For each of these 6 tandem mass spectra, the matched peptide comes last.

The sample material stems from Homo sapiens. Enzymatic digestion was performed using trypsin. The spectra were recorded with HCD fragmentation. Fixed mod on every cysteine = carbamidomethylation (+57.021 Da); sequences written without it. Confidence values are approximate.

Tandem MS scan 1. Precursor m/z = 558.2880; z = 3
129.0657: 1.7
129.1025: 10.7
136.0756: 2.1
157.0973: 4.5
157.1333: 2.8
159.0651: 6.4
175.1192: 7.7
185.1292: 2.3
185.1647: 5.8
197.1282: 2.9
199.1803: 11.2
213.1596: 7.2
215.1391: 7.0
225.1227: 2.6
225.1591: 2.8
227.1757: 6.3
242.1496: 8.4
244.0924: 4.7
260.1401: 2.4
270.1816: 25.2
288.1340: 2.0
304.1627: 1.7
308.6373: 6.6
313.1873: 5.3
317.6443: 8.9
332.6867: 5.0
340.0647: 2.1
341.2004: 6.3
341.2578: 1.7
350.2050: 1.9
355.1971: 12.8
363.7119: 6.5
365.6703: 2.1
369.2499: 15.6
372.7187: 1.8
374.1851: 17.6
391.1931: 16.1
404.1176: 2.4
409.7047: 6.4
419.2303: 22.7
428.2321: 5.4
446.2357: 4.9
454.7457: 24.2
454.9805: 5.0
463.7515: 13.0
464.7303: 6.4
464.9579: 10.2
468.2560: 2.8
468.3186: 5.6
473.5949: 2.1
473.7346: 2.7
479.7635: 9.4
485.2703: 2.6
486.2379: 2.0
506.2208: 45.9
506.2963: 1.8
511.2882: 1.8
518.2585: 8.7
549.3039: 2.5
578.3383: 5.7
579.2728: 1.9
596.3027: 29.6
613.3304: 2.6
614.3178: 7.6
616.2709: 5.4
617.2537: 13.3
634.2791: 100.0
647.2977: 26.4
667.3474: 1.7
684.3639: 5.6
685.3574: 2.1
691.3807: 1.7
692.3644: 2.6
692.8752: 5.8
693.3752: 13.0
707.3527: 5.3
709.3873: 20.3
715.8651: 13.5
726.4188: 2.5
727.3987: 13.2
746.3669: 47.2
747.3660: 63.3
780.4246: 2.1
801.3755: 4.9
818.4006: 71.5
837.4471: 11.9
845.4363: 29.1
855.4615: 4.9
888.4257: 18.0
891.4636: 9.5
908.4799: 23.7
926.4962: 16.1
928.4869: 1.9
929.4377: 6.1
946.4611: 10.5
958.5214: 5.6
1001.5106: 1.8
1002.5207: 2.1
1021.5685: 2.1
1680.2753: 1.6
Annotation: 175.12 -> y1 +R, 304.16 -> y2 +E, 391.19 -> y3 +S, 506.22 -> y4 +D, 634.28 -> y5 +Q, 317.64 -> y5^2+, 747.37 -> y6 +L, 374.19 -> y6^2+, 818.40 -> y7 +A, 409.70 -> y7^2+, 946.46 -> y8 +Q, 473.73 -> y8^2+, 715.87 -> y12^2+, 614.32 -> b5, 727.40 -> b6 +L, 855.46 -> b7 +Q, 428.23 -> b7^2+, 926.50 -> b8 +A, 463.75 -> b8^2+, 685.36 -> b12^2+, 616.27 -> y5-H2O, 617.25 -> y5-NH3, 308.64 -> y5-H2O^2+, 365.67 -> y6-NH3^2+, 801.38 -> y7-NH3, 929.44 -> y8-NH3, 464.73 -> y8-H2O^2+, 707.35 -> y12-NH3^2+, 225.12 -> b2-H2O, 596.30 -> b5-H2O, 709.39 -> b6-H2O, 355.20 -> b6-H2O^2+, 837.45 -> b7-H2O, 419.23 -> b7-H2O^2+, 908.48 -> b8-H2O, 454.75 -> b8-H2O^2+, 1021.57 -> b9-H2O, 511.29 -> b9-H2O^2+, 215.14 -> a2, 157.13 -> int. AL-CO, 185.13 -> int. AL, 242.15 -> int. QL, 244.09 -> int. DQ, 313.19 -> int. LQA, 485.27 -> int. LKDQ
Proposed peptide: ELKDQLQALQDSER
Confidence: confident, 99%
Modifications: none
Formula: C69H117N21O27

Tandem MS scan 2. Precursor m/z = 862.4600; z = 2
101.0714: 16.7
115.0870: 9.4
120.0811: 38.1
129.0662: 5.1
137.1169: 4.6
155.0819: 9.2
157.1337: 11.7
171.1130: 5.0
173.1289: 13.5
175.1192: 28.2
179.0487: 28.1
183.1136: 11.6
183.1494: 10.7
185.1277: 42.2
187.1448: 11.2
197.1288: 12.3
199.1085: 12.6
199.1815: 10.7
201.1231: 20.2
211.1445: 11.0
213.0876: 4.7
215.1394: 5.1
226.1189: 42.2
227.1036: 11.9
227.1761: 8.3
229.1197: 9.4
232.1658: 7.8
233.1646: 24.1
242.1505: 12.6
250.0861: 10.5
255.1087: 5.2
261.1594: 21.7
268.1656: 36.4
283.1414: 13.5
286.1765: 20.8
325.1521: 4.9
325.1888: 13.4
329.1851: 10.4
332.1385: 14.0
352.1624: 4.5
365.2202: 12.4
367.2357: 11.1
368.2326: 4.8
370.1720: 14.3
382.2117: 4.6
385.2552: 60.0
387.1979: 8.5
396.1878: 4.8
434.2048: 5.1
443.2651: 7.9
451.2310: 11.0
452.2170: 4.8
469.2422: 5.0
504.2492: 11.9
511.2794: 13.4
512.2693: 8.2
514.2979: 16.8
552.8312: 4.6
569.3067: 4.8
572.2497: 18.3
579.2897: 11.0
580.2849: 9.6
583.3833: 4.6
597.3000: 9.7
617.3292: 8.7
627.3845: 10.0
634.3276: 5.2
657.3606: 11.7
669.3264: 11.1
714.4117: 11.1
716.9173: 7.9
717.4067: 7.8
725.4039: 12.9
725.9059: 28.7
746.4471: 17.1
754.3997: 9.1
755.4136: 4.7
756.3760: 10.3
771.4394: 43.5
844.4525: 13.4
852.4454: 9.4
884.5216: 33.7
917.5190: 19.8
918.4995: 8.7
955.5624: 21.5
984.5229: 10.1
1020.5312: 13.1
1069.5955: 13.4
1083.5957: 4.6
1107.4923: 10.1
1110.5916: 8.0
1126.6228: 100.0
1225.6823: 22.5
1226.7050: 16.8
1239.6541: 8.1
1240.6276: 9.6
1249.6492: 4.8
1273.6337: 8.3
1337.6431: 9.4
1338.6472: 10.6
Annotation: 175.12 -> y1 +R, 385.26 -> y3 +PL, 514.30 -> y4 +E, 627.38 -> y5 +L, 714.41 -> y6 +S, 771.44 -> y7 +G, 884.52 -> y8 +L, 955.56 -> y9 +A, 1069.60 -> y10 +N, 1126.62 -> y11 +G, 1225.68 -> y12 +V, 725.91 -> y14^2+ +PQ, 129.07 -> b2 +GA, 370.17 -> b5 +SGP, 597.30 -> b7 +QV, 368.23 -> y3-NH3, 754.40 -> y7-NH3, 255.11 -> b4-H2O, 352.16 -> b5-H2O, 579.29 -> b7-H2O, 101.07 -> a2, 569.31 -> a7, 242.15 -> int. ALG, 283.14 -> int. GPQ, 325.19 -> int. PQV, 329.19 -> int. ALGS, 382.21 -> int. GPQV
Proposed peptide: GASGPQVGNALGSLEPLR with an M+1 precursor
Confidence: fairly confident, 90%
Modifications: none
Formula: C73H123N23O25

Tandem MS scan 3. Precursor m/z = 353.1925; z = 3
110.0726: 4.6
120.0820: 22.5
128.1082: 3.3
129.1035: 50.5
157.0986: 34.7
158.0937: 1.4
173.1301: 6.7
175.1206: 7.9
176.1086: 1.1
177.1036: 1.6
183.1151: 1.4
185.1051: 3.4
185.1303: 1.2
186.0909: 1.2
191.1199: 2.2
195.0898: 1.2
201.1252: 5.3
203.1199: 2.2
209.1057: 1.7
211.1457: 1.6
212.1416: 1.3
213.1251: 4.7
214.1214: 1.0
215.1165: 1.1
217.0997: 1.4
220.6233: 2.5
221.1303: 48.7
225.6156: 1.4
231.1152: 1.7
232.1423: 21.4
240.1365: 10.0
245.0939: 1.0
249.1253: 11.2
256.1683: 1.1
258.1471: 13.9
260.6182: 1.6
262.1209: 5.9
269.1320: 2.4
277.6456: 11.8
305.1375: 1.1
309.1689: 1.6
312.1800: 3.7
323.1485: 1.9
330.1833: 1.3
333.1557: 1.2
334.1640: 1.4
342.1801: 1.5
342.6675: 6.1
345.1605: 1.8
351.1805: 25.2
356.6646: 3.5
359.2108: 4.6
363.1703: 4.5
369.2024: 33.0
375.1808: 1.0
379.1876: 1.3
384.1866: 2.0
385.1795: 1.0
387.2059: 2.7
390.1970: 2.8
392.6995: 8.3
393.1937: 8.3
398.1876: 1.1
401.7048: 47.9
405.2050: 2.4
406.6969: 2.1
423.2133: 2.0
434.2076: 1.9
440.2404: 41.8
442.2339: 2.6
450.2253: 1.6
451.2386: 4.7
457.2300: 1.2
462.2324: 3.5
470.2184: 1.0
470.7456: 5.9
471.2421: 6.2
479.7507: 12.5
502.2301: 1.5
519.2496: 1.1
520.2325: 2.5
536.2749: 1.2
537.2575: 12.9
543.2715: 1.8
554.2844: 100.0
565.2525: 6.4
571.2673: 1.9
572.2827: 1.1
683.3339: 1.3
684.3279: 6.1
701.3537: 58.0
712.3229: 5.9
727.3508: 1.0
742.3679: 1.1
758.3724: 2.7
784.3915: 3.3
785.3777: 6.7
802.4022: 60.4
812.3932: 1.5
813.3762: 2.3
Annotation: 175.12 -> y1 +R, 232.14 -> y2 +G, 369.20 -> y3 +H, 185.11 -> y3^2+, 440.24 -> y4 +A, 220.62 -> y4^2+, 554.28 -> y5 +N, 277.65 -> y5^2+, 701.35 -> y6 +F, 351.18 -> y6^2+, 802.40 -> y7 +T, 401.70 -> y7^2+, 451.24 -> y8^2+ +V, 479.75 -> y9^2+ +G, 157.10 -> b2 +VG, 256.17 -> b3 +V, 158.09 -> y1-NH3, 215.12 -> y2-NH3, 423.21 -> y4-NH3, 537.26 -> y5-NH3, 269.13 -> y5-NH3^2+, 684.33 -> y6-NH3, 342.67 -> y6-NH3^2+, 784.39 -> y7-H2O, 785.38 -> y7-NH3, 392.70 -> y7-H2O^2+, 393.19 -> y7-NH3^2+, 442.23 -> y8-H2O^2+, 470.75 -> y9-H2O^2+, 471.24 -> y9-NH3^2+, 405.21 -> b8-NH3^2+, 129.10 -> a2, 173.13 -> int. VT-CO, 183.12 -> int. VT-H2O, 186.09 -> int. NA, 195.09 -> int. HG, 201.13 -> int. VT, 209.11 -> int. AH, 221.13 -> int. TF-CO, 231.12 -> int. TF-H2O, 240.14 -> int. GVT-H2O, 249.13 -> int. TF, 258.15 -> int. GVT, 262.12 -> int. FN, 323.15 -> int. NAH, 333.16 -> int. FNA, 345.16 -> int. TFN-H2O, 363.17 -> int. TFN, 434.21 -> int. TFNA, 470.22 -> int. FNAH, 110.07 -> imm(H), 120.08 -> imm(F)
Proposed peptide: VGVTFNAHGR
Confidence: confident, 99%
Modifications: none
Formula: C46H72N16O13

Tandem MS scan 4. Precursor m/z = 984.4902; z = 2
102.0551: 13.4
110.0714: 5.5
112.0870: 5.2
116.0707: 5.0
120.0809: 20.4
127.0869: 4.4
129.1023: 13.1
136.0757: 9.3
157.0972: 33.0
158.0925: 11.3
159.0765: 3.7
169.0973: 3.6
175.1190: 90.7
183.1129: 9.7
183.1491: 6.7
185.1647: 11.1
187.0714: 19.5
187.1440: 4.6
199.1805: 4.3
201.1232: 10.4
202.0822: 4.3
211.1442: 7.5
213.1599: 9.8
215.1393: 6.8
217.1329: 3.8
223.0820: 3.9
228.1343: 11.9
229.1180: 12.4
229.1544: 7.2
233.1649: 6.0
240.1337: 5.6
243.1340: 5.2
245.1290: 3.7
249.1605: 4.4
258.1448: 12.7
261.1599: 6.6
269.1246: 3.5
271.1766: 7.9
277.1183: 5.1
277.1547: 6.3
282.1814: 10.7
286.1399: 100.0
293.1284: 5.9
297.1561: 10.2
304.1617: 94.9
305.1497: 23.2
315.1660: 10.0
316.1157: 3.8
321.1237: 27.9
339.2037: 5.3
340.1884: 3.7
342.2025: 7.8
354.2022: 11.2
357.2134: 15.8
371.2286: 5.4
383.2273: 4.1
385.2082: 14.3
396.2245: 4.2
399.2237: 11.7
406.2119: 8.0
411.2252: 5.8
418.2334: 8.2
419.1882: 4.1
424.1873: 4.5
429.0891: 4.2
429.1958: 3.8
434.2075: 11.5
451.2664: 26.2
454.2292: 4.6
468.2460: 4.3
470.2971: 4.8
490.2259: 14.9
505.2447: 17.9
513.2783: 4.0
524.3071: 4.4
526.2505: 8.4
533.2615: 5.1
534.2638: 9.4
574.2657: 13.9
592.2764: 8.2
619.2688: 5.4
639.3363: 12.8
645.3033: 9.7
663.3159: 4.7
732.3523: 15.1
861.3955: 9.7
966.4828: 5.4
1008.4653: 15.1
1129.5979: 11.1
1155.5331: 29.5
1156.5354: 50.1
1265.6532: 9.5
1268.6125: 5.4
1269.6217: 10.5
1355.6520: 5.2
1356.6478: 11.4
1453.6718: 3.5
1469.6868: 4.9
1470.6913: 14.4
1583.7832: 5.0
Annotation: 175.12 -> y1 +R, 304.16 -> y2 +E, 419.19 -> y3 +D, 490.23 -> y4 +A, 619.27 -> y5 +E, 732.35 -> y6 +L, 861.40 -> y7 +E, 1008.47 -> y8 +F, 1155.53 -> y9 +F, 1268.61 -> y10 +I, 1355.65 -> y11 +S, 157.10 -> b2 +VG, 286.14 -> b3 +E, 385.21 -> b4 +V, 158.09 -> y1-NH3, 129.10 -> a2, 258.14 -> a3, 357.21 -> a4, 159.08 -> int. GE-CO, 183.11 -> int. SI-H2O, 185.16 -> int. VL-CO, 187.07 -> int. GE, 201.12 -> int. SI, 213.16 -> int. VL, 215.14 -> int. EL-CO, 229.12 -> int. EV, 233.16 -> int. IF-CO, 243.13 -> int. EL, 261.16 -> int. IF, 277.12 -> int. FE, 316.12 -> int. EAD, 342.20 -> int. EVL, 399.22 -> int. GEVL, 424.19 -> int. FFE, 429.20 -> int. LEAD, 102.06 -> imm(E), 112.09 -> imm(R-NH3), 120.08 -> imm(F)
Proposed peptide: VGEVLN[Deamidated]SIFFELEADER
Confidence: fairly confident, 90%
Runners-up: VGEVLNSIFFELEADER with an M+1 precursor (doubtful, 5%)
Either deamidation, or the instrument picked a heavier isotope.
Modifications: deamidation on N6
Formula: C88H134N20O31

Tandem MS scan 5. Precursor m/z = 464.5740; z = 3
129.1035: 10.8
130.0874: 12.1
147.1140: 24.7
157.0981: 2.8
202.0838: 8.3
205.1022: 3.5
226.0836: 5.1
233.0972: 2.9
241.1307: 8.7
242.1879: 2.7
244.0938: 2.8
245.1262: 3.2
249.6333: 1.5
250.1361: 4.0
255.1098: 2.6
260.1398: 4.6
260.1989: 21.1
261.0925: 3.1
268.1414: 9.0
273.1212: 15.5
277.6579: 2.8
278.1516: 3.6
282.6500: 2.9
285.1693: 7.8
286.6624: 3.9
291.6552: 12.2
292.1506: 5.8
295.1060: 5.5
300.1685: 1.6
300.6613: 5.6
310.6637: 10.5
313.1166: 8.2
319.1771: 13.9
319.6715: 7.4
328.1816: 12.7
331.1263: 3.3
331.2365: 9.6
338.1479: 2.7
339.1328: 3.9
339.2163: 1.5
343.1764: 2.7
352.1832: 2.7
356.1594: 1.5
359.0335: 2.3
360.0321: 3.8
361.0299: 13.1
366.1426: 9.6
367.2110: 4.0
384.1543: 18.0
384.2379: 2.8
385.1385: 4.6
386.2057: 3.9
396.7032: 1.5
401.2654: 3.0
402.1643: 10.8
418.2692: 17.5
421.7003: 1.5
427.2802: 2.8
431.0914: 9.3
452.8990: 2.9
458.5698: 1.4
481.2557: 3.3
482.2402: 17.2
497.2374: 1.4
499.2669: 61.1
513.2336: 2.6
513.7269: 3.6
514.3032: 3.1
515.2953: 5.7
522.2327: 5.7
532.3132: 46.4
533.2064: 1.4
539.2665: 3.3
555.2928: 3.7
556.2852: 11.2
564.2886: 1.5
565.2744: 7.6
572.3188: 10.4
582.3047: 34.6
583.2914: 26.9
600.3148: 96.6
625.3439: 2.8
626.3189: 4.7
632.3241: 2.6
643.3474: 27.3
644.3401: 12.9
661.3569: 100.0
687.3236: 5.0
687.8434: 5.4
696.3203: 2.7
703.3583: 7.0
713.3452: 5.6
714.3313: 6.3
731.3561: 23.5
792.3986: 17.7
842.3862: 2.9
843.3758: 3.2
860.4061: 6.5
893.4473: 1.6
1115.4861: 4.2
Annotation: 147.11 -> y1 +K, 260.20 -> y2 +I, 331.24 -> y3 +A, 418.27 -> y4 +S, 532.31 -> y5 +N, 661.36 -> y6 +E, 792.40 -> y7 +M, 396.70 -> y7^2+, 893.45 -> y8 +T, 632.32 -> y11^2+ +RVD, 285.17 -> b2 +QR, 384.24 -> b3 +V, 499.27 -> b4 +D, 250.14 -> b4^2+, 600.31 -> b5 +T, 300.66 -> b5^2+, 731.36 -> b6 +M, 860.41 -> b7 +E, 129.10 -> y1-H2O, 130.09 -> y1-NH3, 242.19 -> y2-H2O, 514.30 -> y5-H2O, 643.35 -> y6-H2O, 268.14 -> b2-NH3, 367.21 -> b3-NH3, 481.26 -> b4-H2O, 482.24 -> b4-NH3, 241.13 -> b4-H2O^2+, 582.30 -> b5-H2O, 583.29 -> b5-NH3, 291.66 -> b5-H2O^2+, 292.15 -> b5-NH3^2+, 713.35 -> b6-H2O, 714.33 -> b6-NH3, 842.39 -> b7-H2O, 843.38 -> b7-NH3, 421.70 -> b7-H2O^2+, 522.23 -> b9-H2O^2+, 1115.49 -> b10-NH3, 572.32 -> a5, 703.36 -> a6, 458.57 -> prec-H2O^3+, 202.08 -> int. NS, 205.10 -> int. TM-CO, 226.08 -> int. EN-H2O, 233.10 -> int. TM, 244.09 -> int. EN, 255.11 -> int. NSA-H2O, 261.09 -> int. ME, 273.12 -> int. NSA, 313.12 -> int. ENS-H2O, 331.13 -> int. ENS, 386.21 -> int. NSAI, 402.16 -> int. ENSA
Proposed peptide: QRVDTMENSAIK
Confidence: confident, 99%
Modifications: none
Formula: C56H98N18O21S

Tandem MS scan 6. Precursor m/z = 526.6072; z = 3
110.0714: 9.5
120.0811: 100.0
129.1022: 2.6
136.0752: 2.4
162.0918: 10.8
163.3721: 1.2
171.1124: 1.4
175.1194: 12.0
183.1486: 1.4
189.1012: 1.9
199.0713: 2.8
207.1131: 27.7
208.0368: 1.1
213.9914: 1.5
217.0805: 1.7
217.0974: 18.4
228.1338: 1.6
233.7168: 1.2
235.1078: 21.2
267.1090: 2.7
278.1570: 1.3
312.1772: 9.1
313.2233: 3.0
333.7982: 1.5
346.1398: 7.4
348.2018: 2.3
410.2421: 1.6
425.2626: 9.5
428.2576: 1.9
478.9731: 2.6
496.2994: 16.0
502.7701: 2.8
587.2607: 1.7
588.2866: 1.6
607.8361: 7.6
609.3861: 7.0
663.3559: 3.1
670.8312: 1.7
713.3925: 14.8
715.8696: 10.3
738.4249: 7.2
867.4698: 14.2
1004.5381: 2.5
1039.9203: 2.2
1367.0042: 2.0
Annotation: 175.12 -> y1 +R, 312.18 -> y2 +H, 425.26 -> y3 +L, 496.30 -> y4 +A, 609.39 -> y5 +I, 738.42 -> y6 +E, 867.47 -> y7 +E, 1004.54 -> y8 +H, 502.77 -> y8^2+, 607.84 -> y10^2+ +PL, 715.87 -> y12^2+ +SQ[Deamidated], 235.11 -> b2 +FS, 663.36 -> y11-H2O^2+, 217.10 -> b2-H2O, 346.14 -> b3-H2O, 207.11 -> a2, 199.07 -> int. SQ[Deamidated]-H2O, 217.08 -> int. SQ[Deamidated], 267.11 -> int. HE, 348.20 -> int. PLH, 110.07 -> imm(H), 120.08 -> imm(F)
Proposed peptide: FSQ[Deamidated]PLHEEIALHR
Confidence: confident, 99%
Modifications: deamidation on Q3
Formula: C71H108N20O21